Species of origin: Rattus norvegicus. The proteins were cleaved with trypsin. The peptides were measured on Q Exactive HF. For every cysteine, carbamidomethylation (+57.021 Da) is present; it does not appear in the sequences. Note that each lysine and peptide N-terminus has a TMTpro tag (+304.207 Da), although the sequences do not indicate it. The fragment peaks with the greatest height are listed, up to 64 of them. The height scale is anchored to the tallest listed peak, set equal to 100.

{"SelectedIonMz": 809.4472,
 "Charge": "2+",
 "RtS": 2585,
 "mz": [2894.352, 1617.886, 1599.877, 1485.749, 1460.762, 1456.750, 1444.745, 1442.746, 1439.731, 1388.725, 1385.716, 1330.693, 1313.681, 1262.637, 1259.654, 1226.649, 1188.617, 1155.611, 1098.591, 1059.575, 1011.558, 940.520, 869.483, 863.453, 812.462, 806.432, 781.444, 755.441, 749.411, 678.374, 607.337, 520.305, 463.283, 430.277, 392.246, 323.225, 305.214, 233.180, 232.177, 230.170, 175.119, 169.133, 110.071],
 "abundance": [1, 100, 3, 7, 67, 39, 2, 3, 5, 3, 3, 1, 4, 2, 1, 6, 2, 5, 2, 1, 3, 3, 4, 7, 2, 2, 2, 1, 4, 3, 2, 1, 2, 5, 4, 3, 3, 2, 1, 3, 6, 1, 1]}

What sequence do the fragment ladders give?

The precursor at m/z 809.4472, charge 2+, has a neutral mass of 1616.880 Da.

y series | from C-terminus | start H2O + H+ (19.018):
y1 175.119: +156.101 = R
y(n) 430.277: +255.158 = possibly R + V
y(n) 755.441: +325.164 = a gap that this step does not resolve
y(n) 812.462: +57.021 = G
y(n) 869.483: +57.021 = G
y(n) 940.520: +71.037 = A
y(n) 1011.558: +71.038 = A
y(n) 1098.591: +87.033 = S
y(n) 1155.611: +57.020 = G
y(n) 1226.649: +71.038 = A
From the final y ion to the whole peptide (MH+): 391.24 = S with the terminal +304.21

With a proton (1.007) as the starting point, the b ladder from the N-terminus reads:
b1 392.246: +391.239 = S with the terminal +304.21
b2 463.283: +71.037 = A
b3 520.305: +57.022 = G
b4 607.337: +87.032 = S
b5 678.374: +71.037 = A
b6 749.411: +71.037 = A
b7 806.432: +57.021 = G
b8 863.453: +57.021 = G
b10 1059.575: +196.122 = possibly P + V
b11 1188.617: +129.042 = E
b12 1259.654: +71.037 = A
b13 1330.693: +71.039 = A
Last b ion to whole peptide (MH+, less water): 269.18 = possibly L/I + R

The complement of y 175.119 lies 113.08 from b 1330.693: L/I

These steps get as far as SAGSAAGG<196.122>EAALR, leaving the gaps open. I and L are not distinguished.

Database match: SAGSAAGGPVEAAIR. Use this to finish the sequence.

- PV: calculated 196.121, observed 196.122
Total: 1616.881 Da calculated, 1616.880 Da from the precursor.

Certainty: secure, 99%
Peaks accounted for: 175.119 [y1]; 305.214 [intact tag]; 392.246 [b1]; 430.277 [y4]; 463.283 [b2]; 520.305 [b3]; 607.337 [b4]; 678.374 [b5]; 749.411 [b6]; 755.441 [y7]; 806.432 [b7]; 812.462 [y8]; 863.453 [b8]; 869.483 [y9]; 940.520 [y10]; 1011.558 [y11]; 1059.575 [b10]; 1098.591 [y12]; 1155.611 [y13]; 1188.617 [b11]; 1226.649 [y14]; 1259.654 [b12]; 1330.693 [b13]; 1617.886 [precursor]